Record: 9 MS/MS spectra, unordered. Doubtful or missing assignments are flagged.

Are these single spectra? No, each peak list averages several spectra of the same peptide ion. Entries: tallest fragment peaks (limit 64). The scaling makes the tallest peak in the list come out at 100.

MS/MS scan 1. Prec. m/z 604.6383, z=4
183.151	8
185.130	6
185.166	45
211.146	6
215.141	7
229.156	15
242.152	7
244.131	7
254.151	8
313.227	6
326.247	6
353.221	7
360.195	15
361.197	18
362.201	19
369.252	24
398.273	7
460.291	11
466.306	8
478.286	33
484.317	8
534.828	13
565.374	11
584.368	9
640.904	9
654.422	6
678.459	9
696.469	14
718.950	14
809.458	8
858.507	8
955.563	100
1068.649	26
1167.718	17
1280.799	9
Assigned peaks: y4 460.291, y8 858.507, y9 +P 955.563, y9++ 478.286, y10 +L 1068.649, y10++ 534.828, y11 +V 1167.718, y11++ 584.368, y12 +I 1280.799, y12++ 640.904, y14++ +GV 718.950, b5 484.317, b7 +VL 696.469, b4-H2O 353.221, b5-H2O 466.306, b6-H2O 565.374, b7-H2O 678.459, a2 185.166, internal LP-CO 183.151, internal AL 185.130, internal LP 211.146, internal TI 215.141, internal ALG 242.152, internal IVL 326.247, internal GVIV 369.252
Candidate peptides:
1. LVGTIVLVALGVIVLPGLLDGQKK 0.90

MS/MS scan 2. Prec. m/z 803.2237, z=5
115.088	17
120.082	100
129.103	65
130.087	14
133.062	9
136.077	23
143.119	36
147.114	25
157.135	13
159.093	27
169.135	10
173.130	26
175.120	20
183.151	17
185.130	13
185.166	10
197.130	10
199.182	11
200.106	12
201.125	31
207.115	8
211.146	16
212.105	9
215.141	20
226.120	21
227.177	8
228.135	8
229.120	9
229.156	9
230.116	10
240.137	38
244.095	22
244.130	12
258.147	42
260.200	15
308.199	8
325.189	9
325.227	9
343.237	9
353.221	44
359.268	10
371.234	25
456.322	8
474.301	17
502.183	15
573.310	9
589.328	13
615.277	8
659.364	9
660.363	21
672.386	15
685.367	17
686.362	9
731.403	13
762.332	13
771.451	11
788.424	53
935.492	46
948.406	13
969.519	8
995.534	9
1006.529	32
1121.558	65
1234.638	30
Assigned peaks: y1 +R 175.120, y5 573.310, y6 +V 672.386, y7 +V 771.451, y9 +SH 995.534, b18++ 969.519, b28+++ 1006.529, y12-H2O++ 660.363, immonium W 159.093
Candidate peptides:
1. MGGVDKGLLELN[Deamidated]GKPLWQHVADALMTQLSHVVVNANR 0.60

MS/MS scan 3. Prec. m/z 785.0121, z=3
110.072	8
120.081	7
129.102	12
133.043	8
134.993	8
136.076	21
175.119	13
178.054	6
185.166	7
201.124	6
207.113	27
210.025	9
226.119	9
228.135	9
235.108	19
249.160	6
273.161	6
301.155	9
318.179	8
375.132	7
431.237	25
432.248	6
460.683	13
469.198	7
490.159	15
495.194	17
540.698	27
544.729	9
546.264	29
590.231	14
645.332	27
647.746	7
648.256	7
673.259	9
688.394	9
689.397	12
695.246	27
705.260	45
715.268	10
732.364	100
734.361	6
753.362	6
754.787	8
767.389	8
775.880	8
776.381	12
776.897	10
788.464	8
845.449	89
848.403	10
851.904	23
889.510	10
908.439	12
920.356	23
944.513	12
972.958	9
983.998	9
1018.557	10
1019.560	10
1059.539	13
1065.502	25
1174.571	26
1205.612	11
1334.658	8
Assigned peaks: y1 +R 175.119, y4 +ANA 431.237, y5 +D 546.264, y6 +V 645.332, y7 +S 732.364, y8 +L 845.449, y9 +V 944.513, y10 +D 1059.539, y11 +D 1174.571, b5 695.246, b7 +PQ 920.356, b7++ 460.683, b8++ +C[Carbamidomethyl] 540.698, b9++ +V 590.231, b10++ +D 647.746, b11++ +D 705.260, b12++ +V 754.787, internal LS 201.124, internal PQ 226.119, internal C[Carbamidomethyl]VD 375.132, internal C[Carbamidomethyl]VDD 490.159, internal PQC[Carbamidomethyl]VDD 715.268, immonium C(cam) 133.043, b10++ isotope 648.256
Candidate peptides:
1. M[Oxidation]DM[Oxidation]REPQC[Carbamidomethyl]VDDVLSVDANAR 0.99

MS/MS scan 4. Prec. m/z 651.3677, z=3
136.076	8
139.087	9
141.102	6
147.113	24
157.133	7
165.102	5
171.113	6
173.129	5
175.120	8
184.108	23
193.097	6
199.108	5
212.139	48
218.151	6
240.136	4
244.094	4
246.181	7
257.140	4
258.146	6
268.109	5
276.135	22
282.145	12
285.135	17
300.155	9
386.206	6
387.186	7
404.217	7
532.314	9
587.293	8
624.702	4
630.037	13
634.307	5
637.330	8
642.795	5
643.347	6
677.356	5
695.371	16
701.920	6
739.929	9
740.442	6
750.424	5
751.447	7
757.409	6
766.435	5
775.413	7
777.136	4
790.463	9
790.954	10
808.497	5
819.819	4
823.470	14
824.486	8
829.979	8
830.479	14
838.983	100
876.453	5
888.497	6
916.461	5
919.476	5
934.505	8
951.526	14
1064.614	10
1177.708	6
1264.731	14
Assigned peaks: y1 +K 147.113, y3 +QE 404.217, y4 +K 532.314, y5 +Y 695.371, y6 +K 823.470, y7 +Q 951.526, y8 +L 1064.614, y9 +L 1177.708, y10 +S 1264.731, y12++ +TI 739.929, y13++ +T 790.463, b2 +M[Oxidation]K 276.135, b7 775.413, b8 +L 888.497, b14++ 838.983, y2-H2O 258.146, y3-H2O 386.206, y3-NH3 387.186, y5-H2O 677.356, y7-NH3 934.505, b2-CH4SO 212.139, b7-H2O 757.409, b8-CH4SO 824.486, b12-H2O++ 701.920, b13-NH3++ 766.435, b14-H2O++ 829.979, b14-NH3++ 830.479, prec-CH4SO+++ 630.037, internal PT-CO 171.113, internal PT 199.108, internal PTT-H2O 282.145, internal PTT 300.155, immonium Y 136.076, y12++ isotope 740.442, y13++ isotope 790.954
Candidate peptides:
1. M[Oxidation]KPTTISLLQKYKQEK 0.99

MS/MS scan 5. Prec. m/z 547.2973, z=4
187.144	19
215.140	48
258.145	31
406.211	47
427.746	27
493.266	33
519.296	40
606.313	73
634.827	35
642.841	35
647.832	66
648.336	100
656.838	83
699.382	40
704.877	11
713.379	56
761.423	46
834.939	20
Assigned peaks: y3 +MQK 406.211, y4 +I 519.296, y5 +E 648.336, y6 +L 761.423, b7++ 427.746, b8++ +M 493.266, b10++ +PE 606.313, b11++ +T 656.838, b12++ +L 713.379, y2-NH3 258.145, b11-H2O++ 647.832, internal TL-CO 187.144, internal TL 215.140
Candidate peptides:
1. LRIERGEMPETLLEIMQK 0.90

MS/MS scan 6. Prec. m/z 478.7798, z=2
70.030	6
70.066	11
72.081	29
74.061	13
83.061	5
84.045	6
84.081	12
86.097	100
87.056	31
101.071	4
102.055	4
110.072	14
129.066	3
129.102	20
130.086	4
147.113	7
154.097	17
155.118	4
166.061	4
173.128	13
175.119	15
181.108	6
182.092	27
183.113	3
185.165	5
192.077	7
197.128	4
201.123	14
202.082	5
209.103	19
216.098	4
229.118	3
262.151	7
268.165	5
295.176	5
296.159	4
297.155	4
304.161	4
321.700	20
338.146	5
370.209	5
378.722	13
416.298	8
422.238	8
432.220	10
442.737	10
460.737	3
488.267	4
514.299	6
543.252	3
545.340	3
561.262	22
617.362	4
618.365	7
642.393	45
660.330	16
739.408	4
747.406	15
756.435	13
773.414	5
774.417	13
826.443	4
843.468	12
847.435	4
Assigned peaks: y1 +K 147.113, y3 +LR 416.298, y4 +E 545.340, y5 +P 642.393, y5++ 321.700, y6 +N 756.435, y6++ 378.722, y7 +S 843.468, y7++ 422.238, b2 +LS 201.123, y1-H2O 129.102, y1-NH3 130.086, y6-NH3 739.408, y6-NH3++ 370.209, y7-NH3 826.443, b2-H2O 183.113, b3-H2O 297.155, a2 173.128, internal SN 202.082, immonium P 70.066, immonium E-H2O 84.045, immonium K-NH3 84.081, immonium L/I 86.097, immonium N 87.056, immonium E 102.055
Candidate peptides:
1. LSNPELRK 0.99

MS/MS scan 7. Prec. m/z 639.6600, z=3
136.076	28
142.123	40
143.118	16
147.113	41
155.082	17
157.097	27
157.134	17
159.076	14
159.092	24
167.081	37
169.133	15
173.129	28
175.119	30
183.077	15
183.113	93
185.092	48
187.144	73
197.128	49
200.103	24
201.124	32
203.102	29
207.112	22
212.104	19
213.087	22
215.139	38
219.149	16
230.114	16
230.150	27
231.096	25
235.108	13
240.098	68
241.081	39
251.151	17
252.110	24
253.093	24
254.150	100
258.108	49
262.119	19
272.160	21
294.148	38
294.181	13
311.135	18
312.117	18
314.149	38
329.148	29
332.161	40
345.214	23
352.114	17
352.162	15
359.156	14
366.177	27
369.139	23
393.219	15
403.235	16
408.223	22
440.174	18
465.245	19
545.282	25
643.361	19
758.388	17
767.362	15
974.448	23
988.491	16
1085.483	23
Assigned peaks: y1 +K 147.113, y2 +F 294.181, y3 +N 408.223, y4 +H 545.282, y8 974.448, b2 +LS 201.124, b3 +A 272.160, y9-NH3 1085.483, b2-H2O 183.113, b3-H2O 254.150, a2 173.129, internal PSF-H2O 314.149, internal PSF 332.161, immonium W 159.092
Candidate peptides:
1. LSALPSFVQGDAWHNFK 0.99

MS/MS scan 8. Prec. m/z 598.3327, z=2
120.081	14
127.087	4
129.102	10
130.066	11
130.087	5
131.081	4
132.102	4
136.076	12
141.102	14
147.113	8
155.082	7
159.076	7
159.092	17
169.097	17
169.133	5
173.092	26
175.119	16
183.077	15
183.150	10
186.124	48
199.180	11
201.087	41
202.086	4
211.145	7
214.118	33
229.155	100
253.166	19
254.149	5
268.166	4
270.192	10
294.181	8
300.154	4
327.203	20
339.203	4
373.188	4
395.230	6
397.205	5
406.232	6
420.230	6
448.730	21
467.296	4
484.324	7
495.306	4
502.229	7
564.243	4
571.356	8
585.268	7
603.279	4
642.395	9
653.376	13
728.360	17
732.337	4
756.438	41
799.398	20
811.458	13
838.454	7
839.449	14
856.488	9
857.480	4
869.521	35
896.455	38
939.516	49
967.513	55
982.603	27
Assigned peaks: y1 +L 132.102, y2 +P 229.155, b2 +LR 270.192, b4 +PQ 495.306, b6 +TG 653.376, b7 +W 839.449, b7++ 420.230, b8 +Q 967.513, y2-H2O 211.145, y3-H2O 339.203, b2-NH3 253.166, a7 811.458, a8 939.516, immonium W 159.092
Candidate peptides:
1. LRPQTGWQPL 0.99

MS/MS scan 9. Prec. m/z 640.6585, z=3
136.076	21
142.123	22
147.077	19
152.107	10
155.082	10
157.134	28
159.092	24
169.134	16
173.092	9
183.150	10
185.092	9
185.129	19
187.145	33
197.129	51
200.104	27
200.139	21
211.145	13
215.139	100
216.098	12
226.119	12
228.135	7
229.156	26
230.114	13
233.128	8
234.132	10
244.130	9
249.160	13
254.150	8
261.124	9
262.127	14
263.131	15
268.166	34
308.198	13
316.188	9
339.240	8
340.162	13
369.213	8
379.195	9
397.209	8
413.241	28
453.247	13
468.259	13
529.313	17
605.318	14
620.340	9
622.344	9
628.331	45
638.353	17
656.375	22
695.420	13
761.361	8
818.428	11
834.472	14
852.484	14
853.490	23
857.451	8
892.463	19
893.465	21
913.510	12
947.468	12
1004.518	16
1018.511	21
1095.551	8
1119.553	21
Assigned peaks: y1 +Q 147.077, y4 +HAI 468.259, y5 +H 605.318, y7 +NV 818.428, y8 +E 947.468, y9 +A 1018.511, y10 +T 1119.553, y13++ +TDW 761.361, b2 +LT 215.139, y4-NH3++ 226.119, b2-H2O 197.129, b3-H2O 268.166, a2 187.145, immonium W 159.092
Candidate peptides:
1. LTAITDWTAENVHHAIQ 0.99

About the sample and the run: The sample was prepared from Escherichia coli. Precursor fragmentation: HCD.